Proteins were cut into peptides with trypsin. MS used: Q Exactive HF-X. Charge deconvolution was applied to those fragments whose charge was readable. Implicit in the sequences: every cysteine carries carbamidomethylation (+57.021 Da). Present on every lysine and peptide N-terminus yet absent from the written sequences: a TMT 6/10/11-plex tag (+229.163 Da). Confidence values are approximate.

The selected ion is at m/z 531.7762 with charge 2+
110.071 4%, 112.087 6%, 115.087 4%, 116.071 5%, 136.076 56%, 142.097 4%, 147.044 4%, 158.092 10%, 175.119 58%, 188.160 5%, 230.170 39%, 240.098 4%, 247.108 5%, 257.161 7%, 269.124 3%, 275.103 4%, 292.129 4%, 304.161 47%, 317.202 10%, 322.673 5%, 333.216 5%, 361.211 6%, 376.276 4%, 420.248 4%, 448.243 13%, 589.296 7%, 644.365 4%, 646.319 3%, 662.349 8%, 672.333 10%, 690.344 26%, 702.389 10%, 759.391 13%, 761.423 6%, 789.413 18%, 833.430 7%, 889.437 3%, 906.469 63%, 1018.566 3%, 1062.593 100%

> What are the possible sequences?
SMPVDER
Probability: 0.95

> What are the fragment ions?
imm R-17 112.087
y1-17 158.092
y1 175.119
tag ion 230.170
y2 304.161
b1 317.202
a2 420.248
b2 448.243
b4 644.365
b5 759.391